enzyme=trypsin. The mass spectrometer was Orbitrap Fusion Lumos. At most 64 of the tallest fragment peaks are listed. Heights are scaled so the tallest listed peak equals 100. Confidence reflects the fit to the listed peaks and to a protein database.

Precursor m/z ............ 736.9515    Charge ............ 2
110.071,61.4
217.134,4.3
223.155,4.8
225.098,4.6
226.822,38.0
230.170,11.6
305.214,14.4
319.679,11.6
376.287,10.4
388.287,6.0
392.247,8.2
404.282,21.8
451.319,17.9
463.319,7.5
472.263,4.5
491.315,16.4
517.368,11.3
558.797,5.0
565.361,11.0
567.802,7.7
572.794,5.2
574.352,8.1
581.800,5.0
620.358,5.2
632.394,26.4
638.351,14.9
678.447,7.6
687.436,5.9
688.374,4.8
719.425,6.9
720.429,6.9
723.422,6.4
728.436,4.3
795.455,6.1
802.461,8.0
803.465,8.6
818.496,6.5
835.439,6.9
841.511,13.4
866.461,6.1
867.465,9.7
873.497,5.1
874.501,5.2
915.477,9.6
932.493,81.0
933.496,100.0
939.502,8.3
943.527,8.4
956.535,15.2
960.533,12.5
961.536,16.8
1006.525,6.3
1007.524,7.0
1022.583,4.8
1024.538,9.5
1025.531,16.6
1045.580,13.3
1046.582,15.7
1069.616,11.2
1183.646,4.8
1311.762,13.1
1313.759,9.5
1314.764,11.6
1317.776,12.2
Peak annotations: y1 +K(tmtpro) 451.319 | y2 +N 565.361 | y3 +L 678.447 | y4 +Y 841.511 | y5 +N(deam) 956.535 | y6 +I 1069.616 | b1 +(tmtpro)-V 404.282 | b2 +I 517.368 | b3 +N(deam) 632.394 | b4 +Y 795.455 | b6 +LN 1022.583 | y5-NH3 939.502 | a1 376.287 | p-NH3²⁺ 728.436 | tag ion 305.214
Possible sequences:
1) (tmtpro)-VIN(deam)YLNK(tmtpro) (near certain)
Mods: a TMTpro tag on the N-terminus, deamidation on N3 and a TMTpro tag on K7
Elemental formula: C56[13C]14H115N11[15N]4O18
Monoisotopic mass: 1471.8896 Da
Intensity explained: 22%
Bonds covered: 6 of 6
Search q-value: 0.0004
Precursor neutral mass: 1471.888 Da